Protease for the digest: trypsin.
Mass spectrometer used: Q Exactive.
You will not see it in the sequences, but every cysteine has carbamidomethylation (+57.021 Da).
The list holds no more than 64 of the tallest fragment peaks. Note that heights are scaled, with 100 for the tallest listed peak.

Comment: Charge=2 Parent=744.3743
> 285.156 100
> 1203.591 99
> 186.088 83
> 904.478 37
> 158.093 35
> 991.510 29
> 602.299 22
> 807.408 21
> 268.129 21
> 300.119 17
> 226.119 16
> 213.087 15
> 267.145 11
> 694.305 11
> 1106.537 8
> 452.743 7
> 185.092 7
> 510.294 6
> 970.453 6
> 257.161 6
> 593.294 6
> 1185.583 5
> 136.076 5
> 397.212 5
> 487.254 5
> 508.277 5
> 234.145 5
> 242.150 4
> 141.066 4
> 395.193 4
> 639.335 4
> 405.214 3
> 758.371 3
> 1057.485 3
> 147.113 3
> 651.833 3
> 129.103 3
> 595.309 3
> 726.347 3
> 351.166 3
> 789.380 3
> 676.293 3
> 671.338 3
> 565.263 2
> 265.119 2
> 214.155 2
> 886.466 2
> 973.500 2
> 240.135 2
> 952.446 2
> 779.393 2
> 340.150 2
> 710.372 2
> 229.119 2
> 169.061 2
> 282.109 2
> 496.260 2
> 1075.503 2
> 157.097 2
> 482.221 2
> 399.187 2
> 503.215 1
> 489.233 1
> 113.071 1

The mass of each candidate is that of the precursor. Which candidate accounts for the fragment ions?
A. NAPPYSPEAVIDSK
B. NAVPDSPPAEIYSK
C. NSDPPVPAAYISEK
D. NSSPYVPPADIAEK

B: NAVPDSPPAEIYSK. Ion matches (b and y): 4 for A, 16 for B, 3 for C and 1 for D.

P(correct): 99%
Peaks accounted for: 285.156 -> b3 | 1203.591 -> y11 | 186.088 -> b2 | 904.478 -> y8 | 158.093 -> a2 | 991.510 -> y9 | 602.299 -> y11^2 | 268.129 -> b3-17 | 300.119 -> internal PDS | 213.087 -> internal PD | 267.145 -> b3-18 | 1106.537 -> y10 | 452.743 -> y8^2 | 185.092 -> internal SP | 510.294 -> y4 | 257.161 -> a3 | 593.294 -> y11-18^2 | 1185.583 -> y11-18 | 136.076 -> imm. Y | 397.212 -> y3 | 487.254 -> y9-18^2 | 508.277 -> internal PPAEI | 234.145 -> y2 | 395.193 -> internal PPAE | 639.335 -> y5 | 147.113 -> y1 | 651.833 -> y12^2 | 129.103 -> y1-18 | 671.338 -> internal PPAEIY | 565.263 -> internal PDSPPA | 886.466 -> y8-18 | 973.500 -> y9-18 | 710.372 -> y6 | 169.061 -> b2-17 | 282.109 -> internal PDS-18 | 496.260 -> y9^2 | 157.097 -> internal SP-28 | 399.187 -> internal VPDS